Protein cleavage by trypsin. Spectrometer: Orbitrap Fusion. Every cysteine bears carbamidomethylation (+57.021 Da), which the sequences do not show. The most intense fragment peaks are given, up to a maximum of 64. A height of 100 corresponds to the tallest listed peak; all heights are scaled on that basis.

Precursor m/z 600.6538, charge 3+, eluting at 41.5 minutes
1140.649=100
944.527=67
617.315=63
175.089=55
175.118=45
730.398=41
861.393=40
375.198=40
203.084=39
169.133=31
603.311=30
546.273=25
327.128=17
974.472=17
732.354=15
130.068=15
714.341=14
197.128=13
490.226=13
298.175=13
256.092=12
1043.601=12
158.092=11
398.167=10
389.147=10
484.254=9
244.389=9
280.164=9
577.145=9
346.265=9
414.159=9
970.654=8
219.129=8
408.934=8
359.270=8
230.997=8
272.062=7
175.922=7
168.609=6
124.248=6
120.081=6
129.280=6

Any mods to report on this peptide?
No, none to report.

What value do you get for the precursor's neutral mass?
With 1.00728 as the proton mass, (m/z − 1.00728) × 3 = 1798.940 Da.

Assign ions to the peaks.
175.118 -> y1 +R | 546.273 -> y4 +SFH | 617.315 -> y5 +A | 730.398 -> y6 +I | 944.527 -> y8 +TL | 1043.601 -> y9 +V | 1140.649 -> y10 +P | 203.084 -> b2 +MA | 389.147 -> b4 +AD | 158.092 -> y1-NH3 | 175.089 -> a2 | 169.133 -> int. PV-CO | 197.128 -> int. PV | 280.164 -> int. PVT-H2O | 298.175 -> int. PVT | 120.081 -> imm. F

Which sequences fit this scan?
MAADGTIPVTLIASFHR [99%]
Probably mixed in: ANQNATILLEELDAER/3 at m/z 600.64, with 375.198 -> y3 | 490.226 -> y4 | 603.311 -> y5 | 732.354 -> y6 | 861.393 -> y7 | 974.472 -> y8